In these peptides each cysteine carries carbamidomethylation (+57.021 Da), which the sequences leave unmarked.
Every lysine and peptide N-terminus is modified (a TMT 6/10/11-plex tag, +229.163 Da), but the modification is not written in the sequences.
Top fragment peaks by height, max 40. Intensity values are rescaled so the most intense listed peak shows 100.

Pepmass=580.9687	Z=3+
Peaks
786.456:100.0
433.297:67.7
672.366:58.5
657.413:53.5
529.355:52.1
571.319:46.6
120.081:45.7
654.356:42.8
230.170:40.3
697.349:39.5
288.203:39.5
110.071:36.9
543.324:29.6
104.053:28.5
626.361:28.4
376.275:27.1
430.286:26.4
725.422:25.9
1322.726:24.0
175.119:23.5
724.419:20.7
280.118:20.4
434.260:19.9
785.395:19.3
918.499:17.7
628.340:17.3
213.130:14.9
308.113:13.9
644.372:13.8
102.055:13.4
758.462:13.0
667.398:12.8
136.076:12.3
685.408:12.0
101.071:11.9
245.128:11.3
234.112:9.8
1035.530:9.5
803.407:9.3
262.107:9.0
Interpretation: FGHTMLQPFMFR [99%]
Modifications: only the fixed ones
Elemental formula: C79[13C]4H122N19[15N]O17S2
Explained intensity: 42%
Taxon: Homo sapiens
Measured neutral mass: 1739.884 Da
Order not fixed by the main ion series: F1-G2, L6-Q7, P8-F11
Explained peaks:
m/z 101.071: imm. Q
m/z 104.053: imm. M
m/z 110.071: imm. H
m/z 120.081: imm. F
m/z 175.119: y1
m/z 230.170: tag ion
m/z 434.260: b2
m/z 543.324: a3
m/z 571.319: b3
m/z 644.372: a4
m/z 654.356: b4-H2O
m/z 672.366: b4
m/z 697.349: y5
m/z 785.395: b5-H2O
m/z 803.407: b5

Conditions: In terms of species, the sample is from Homo sapiens. Sample conditions: material: esophageal biopsy; multiplexed: Barrett's esophagus, paired adjacent normal and non-Barrett's control biopsies. The peptides come from proteins digested with trypsin. MS/MS acquired on Q Exactive HF-X. Charge deconvolution was applied to those fragments whose charge was readable.